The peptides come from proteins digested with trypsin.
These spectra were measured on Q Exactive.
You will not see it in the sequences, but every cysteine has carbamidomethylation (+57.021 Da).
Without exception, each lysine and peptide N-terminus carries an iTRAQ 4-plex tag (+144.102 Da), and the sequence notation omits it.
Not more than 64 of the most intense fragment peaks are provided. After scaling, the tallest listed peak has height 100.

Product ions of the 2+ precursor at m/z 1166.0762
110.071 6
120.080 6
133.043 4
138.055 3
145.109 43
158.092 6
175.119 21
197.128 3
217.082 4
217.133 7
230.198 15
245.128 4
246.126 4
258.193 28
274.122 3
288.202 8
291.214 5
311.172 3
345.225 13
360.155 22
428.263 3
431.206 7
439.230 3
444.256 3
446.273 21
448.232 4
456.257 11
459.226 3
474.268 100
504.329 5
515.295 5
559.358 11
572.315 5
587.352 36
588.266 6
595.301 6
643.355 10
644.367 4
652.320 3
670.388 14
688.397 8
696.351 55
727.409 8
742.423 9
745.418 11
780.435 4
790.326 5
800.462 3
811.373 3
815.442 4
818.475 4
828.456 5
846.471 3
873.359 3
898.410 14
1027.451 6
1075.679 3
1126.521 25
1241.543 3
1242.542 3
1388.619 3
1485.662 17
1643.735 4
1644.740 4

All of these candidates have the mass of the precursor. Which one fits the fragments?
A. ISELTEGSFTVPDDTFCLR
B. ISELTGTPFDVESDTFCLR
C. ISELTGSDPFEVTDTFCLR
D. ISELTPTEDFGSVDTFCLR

Candidate B. Matches among the b and y ions: 12 for A, 20 for B, 13 for C and 12 for D.

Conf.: 0.90
Fragment matches: 474.27 b3+; 696.35 y5+; 145.11 intact tag; 587.35 b4+; 258.19 b1+; 1126.52 y9+; 360.16 PFD internal; 175.12 y1+; 446.27 a3+; 1485.66 y12+; 230.20 a1+; 670.39 b5-H2O+; 898.41 y7+; 345.23 b2+; 745.42 b6+; 559.36 a4+; 456.26 b3-H2O+; 688.40 b5+; 727.41 b6-H2O+; 288.20 y2+; 217.13 PF-CO internal; 431.21 y3-NH3+; 120.08 immonium F; 1027.45 y8+; 595.30 y4+; 588.27 PFDVE internal; 158.09 y1-NH3+; 828.46 b7-H2O+; 448.23 y3+; 1644.74 y14+ iso1; 245.13 PF internal; 217.08 SE internal; 133.04 immonium C(cam); 246.13 CL-CO internal; 1643.74 y14+; 818.48 a7+; 811.37 y6+; 1242.54 y10+ iso1; 274.12 CL internal; 846.47 b7+; 1388.62 y11+; 459.23 PFDV internal; 1241.54 y10+